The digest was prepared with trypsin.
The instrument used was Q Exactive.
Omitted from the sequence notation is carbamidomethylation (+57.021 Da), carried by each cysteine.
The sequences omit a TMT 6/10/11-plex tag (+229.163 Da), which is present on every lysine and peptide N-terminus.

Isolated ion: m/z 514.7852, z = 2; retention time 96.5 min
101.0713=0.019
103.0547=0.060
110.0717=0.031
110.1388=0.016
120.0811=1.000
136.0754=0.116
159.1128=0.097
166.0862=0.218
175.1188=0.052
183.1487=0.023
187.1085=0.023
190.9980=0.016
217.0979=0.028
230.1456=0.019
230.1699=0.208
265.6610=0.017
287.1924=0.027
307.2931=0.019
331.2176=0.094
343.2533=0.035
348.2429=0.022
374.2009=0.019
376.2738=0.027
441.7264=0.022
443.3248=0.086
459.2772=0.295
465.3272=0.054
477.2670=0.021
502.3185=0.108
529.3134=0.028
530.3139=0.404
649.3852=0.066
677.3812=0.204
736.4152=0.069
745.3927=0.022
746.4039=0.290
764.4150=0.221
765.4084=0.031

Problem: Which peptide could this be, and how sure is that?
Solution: TQAFSVF - 0.98

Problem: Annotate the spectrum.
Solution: 101.07 immonium Q, 120.08 immonium F, 159.11 internal SV-CO, 166.09 y1, 187.11 internal SV, 230.17 cleaved tag, 331.22 b1, 459.28 b2, 502.32 a3, 530.31 b3, 649.39 a4, 677.38 b4, 736.42 a5, 746.40 b5-H2O, 764.42 b5

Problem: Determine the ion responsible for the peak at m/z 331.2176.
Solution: At m/z 331.2176: b1, corresponding to the first residue (T), charge 1+.

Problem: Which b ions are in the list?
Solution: b1, b2, b3, b4 and b5.

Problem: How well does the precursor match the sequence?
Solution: The m/z calculates to 514.7843, so the error is +1.7 ppm.

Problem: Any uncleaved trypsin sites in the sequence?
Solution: Count: 0.